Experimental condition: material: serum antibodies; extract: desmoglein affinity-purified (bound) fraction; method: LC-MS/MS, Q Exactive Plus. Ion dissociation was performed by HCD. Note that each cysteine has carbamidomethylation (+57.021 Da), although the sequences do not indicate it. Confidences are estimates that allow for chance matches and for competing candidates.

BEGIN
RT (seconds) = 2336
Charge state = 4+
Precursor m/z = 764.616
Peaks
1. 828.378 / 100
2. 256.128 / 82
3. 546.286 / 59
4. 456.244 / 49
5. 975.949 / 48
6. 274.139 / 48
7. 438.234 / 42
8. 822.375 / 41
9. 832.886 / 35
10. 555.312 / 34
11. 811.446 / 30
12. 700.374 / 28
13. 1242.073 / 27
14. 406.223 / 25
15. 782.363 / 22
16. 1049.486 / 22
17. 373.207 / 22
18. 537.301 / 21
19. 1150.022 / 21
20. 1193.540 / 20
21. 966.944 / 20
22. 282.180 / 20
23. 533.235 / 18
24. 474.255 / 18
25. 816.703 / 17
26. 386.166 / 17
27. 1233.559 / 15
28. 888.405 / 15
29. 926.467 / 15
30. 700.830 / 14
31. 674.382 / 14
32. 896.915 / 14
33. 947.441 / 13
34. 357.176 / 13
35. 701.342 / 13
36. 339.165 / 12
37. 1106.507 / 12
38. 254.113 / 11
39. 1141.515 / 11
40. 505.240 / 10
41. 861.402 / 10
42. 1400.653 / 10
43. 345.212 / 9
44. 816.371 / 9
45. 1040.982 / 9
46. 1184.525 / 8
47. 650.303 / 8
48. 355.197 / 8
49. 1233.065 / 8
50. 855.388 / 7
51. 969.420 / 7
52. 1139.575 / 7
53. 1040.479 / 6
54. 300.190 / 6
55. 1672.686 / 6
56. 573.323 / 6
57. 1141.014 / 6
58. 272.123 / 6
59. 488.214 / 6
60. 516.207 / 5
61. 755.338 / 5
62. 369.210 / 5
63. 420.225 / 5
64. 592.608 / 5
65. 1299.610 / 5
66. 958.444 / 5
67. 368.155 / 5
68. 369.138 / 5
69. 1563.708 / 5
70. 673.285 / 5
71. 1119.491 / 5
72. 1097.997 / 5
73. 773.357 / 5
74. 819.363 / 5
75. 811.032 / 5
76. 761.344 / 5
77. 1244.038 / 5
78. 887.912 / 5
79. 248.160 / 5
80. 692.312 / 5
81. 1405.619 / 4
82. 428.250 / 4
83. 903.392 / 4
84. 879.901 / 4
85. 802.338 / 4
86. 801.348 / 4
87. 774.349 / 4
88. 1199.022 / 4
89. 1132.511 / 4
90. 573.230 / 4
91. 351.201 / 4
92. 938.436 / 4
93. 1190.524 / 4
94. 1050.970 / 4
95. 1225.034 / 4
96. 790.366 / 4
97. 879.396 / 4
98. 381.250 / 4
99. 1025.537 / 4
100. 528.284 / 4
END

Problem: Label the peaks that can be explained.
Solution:
248.160	y2
546.286	y5
674.382	y6
811.446	y7
406.223	y7++
926.467	y8
1025.537	y9
1139.575	y10
1299.610	y11
650.303	y11++
1400.653	y12
700.830	y12++
1563.708	y13
782.363	y13++
832.886	y14++
896.915	y15++
947.441	y16++
975.949	y17++
1049.486	y18++
1106.507	y19++
1150.022	y20++
1193.540	y21++
1242.073	y22++
828.378	y22+++
861.402	y23+++
274.139	b3
373.207	b4
474.255	b5
573.323	b6
692.312	y12-NH3++
773.357	y13-H2O++
887.912	y15-H2O++
888.405	y15-NH3++
938.436	y16-H2O++
966.944	y17-H2O++
1040.479	y18-H2O++
1097.997	y19-NH3++
1141.014	y20-H2O++
1141.515	y20-NH3++
1184.525	y21-H2O++
1233.065	y22-H2O++
1233.559	y22-NH3++
256.128	b3-H2O
355.197	b4-H2O
456.244	b5-H2O
555.312	b6-H2O
345.212	a4
254.113	int. PSS-H2O
272.123	int. PSS
282.180	int. VVT-H2O
300.190	int. VVT
386.166	int. PSSN
533.235	int. PSSNF
1040.982	y18-H2O++ iso1

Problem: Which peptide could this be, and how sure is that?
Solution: SSVVTVPSSNFGTQTYTCNVDHKPSNTK
Assignment confidence: confident

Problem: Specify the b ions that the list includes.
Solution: b3, b4, b5 and b6.

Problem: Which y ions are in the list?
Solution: y2, y5, y6, y7, y8, y9, y10, y11, y12, y13, y14, y15, y16, y17, y18, y19, y20, y21, y22 and y23.